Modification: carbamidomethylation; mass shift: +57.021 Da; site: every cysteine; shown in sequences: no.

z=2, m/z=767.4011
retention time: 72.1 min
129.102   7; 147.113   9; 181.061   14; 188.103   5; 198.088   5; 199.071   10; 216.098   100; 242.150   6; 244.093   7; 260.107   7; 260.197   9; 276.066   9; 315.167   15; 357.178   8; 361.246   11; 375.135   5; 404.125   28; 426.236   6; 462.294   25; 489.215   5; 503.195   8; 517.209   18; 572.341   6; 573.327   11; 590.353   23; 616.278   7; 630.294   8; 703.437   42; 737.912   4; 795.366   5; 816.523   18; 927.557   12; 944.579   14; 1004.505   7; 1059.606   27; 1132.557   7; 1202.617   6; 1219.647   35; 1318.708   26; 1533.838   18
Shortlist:
1) SQVCDQILQTTLK - near certain, 99%
Mods: only the fixed ones
Elemental formula: C64H112N18O23S
Precursor mass error: +0.5 ppm
Matched intensity: 86%
Bonds covered: 11 of 12
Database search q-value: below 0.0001
Protein: Peptidase M13 N-terminal domain-containing protein (g.14296, A0A1B6FVN9)
Location: 377-389
Precursor neutral mass: 1532.788 Da
Peaks accounted for: 129.10 -> y1-H2O+ | 147.11 -> y1+ | 188.10 -> a2+ | 198.09 -> b2-H2O+ | 199.07 -> b2-NH3+ | 216.10 -> b2+ | 242.15 -> QI internal | 244.09 -> DQ internal | 260.11 -> VC internal | 260.20 -> y2+ | 276.07 -> CD internal | 315.17 -> b3+ | 357.18 -> DQI internal | 361.25 -> y3+ | 375.14 -> VCD internal | 404.13 -> CDQ internal | 462.29 -> y4+ | 503.20 -> QVCD internal | 517.21 -> CDQI internal | 572.34 -> y5-H2O+ | 573.33 -> y5-NH3+ | 590.35 -> y5+ | 703.44 -> y6+ | 816.52 -> y7+ | 927.56 -> y8-NH3+ | 944.58 -> y8+ | 1059.61 -> y9+ | 1202.62 -> y10-NH3+ | 1219.65 -> y10+ | 1318.71 -> y11+

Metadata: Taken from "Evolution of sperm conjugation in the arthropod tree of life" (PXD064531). Recorded for this sample: organism: Cuerna striata; material: spermatostyles (pooled from several males); extract: SDS-PAGE gel slice, in-gel tryptic digest; fraction: gel slice 3. Proteolysis: trypsin. Mass spectrometer: Orbitrap Fusion Lumos.